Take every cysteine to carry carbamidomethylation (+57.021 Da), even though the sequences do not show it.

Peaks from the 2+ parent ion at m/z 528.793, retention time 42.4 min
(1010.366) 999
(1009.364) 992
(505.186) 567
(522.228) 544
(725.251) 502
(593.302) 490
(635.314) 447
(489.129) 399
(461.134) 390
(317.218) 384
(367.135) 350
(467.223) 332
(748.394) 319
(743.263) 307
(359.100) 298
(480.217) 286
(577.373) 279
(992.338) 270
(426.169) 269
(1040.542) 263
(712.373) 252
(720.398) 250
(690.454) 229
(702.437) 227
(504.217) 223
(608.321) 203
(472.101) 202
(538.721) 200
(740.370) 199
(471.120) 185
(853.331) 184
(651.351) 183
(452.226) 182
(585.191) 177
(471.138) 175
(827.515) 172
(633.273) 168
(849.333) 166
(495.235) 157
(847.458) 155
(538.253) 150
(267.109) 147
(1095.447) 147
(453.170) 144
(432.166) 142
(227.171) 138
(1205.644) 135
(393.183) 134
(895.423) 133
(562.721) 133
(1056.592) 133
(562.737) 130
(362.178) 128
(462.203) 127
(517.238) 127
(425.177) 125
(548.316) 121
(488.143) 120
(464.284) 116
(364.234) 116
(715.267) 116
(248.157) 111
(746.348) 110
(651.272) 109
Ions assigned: 317.22 y3, 362.18 b6-NH3++, 367.14 b3, 452.23 a4, 462.20 b4-H2O, 464.28 y4, 480.22 b4, 577.37 y5, 593.30 b5, 690.45 y6, 712.37 a6, 740.37 b6, 827.52 y7
Proposed peptide: NDHILFLGK [confident]
PTMs: none
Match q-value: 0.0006
Neutral mass: 1055.571 Da
Stretches of unproven order: N1-D2, L7-K9

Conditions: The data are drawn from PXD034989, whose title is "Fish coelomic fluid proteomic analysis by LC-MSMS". Peptides were generated by digestion with trypsin. Measurements were performed with timsTOF Pro as the instrument.